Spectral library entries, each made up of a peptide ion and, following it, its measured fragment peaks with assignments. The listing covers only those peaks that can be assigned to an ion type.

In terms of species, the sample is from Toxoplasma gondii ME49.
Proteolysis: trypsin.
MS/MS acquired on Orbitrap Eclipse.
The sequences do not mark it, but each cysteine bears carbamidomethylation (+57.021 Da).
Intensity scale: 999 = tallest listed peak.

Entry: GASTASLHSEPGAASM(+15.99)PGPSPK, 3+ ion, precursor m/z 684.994
110.071,"135" [immonium H]
129.065,"149" [b2+]
129.102,"85" [y1-H2O+]
143.081,"79" [AA internal]
147.112,"62" [y1+]
155.081,"129" [PG internal]
216.098,"68" [b3+]
226.118,"97" [PGA internal]
244.165,"183" [y2+]
297.157,"112" [PGAA internal]
299.134,"107" [b4-H2O+]
339.168,"88" [PGPS internal]
485.273,"116" [y5+]
556.776,"132" [y12++]
582.326,"999" [y6+]
725.355,"76" [b8+]
729.360,"81" [y7+]
752.393,"168" [y8-CH4SO+]
816.389,"197" [y8+]
823.429,"94" [y9-CH4SO+]
869.408,"72" [y9-H2O+]
887.431,"183" [y9+]
923.425,"80" [b10-H2O+]
941.431,"218" [b10+]
958.474,"67" [y10+]
1015.484,"92" [y11+]
1048.543,"202" [y12-CH4SO+]
1095.527,"64" [b12+]
1112.541,"233" [y12+]
1166.541,"69" [b13+]
Posterior probability: 0.99

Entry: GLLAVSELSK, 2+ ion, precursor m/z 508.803
84.081,"53" [immonium K-NH3]
86.096,"999" [immonium L/I]
129.102,"128" [y1-H2O+]
130.086,"63" [y1-NH3+]
143.118,"316" [a2+]
147.112,"133" [y1+]
157.133,"73" [LA-CO internal]
171.113,"207" [b2+]
185.130,"65" [LA internal]
234.144,"102" [y2+]
284.196,"111" [b3+]
347.230,"59" [y3+]
563.305,"164" [y5+]
662.373,"363" [y6+]
733.409,"513" [y7+]
Posterior probability: 0.99

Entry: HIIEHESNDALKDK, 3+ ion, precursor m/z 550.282
102.055,"78" [immonium E]
110.071,"999" [immonium H]
129.102,"700" [y1-H2O+]
130.086,"153" [y1-NH3+]
147.113,"270" [y1+]
223.155,"752" [a2+]
244.130,"104" [y2-H2O+]
251.151,"496" [b2+]
262.140,"484" [y2+]
267.110,"81" [EH internal]
315.672,"686" [b5++]
346.224,"93" [b3-H2O+]
364.236,"96" [b3+]
380.194,"635" [b6++]
390.236,"207" [y3+]
423.710,"202" [b7++]
480.733,"92" [b8++]
493.279,"558" [b4+]
501.247,"152" [y9-H2O++]
503.319,"148" [y4+]
538.248,"633" [b9++]
544.280,"500" [p-H2O+++]
564.757,"75" [b10-H2O++]
573.764,"387" [b10++]
574.359,"232" [y5+]
578.785,"418" [y10++]
602.342,"118" [a5+]
630.333,"272" [b5+]
634.299,"120" [y11-H2O++]
643.308,"157" [y11++]
689.384,"180" [y6+]
690.845,"98" [y12-H2O++]
699.849,"562" [y12++]
751.868,"151" [b13++]
756.391,"413" [y13++]
803.425,"240" [y7+]
890.459,"693" [y8+]
1001.486,"124" [y9-H2O+]
1019.502,"300" [y9+]
1075.480,"108" [b9+]
1146.517,"156" [b10+]
1156.569,"82" [y10+]
1259.604,"111" [b11+]
Posterior probability: 0.99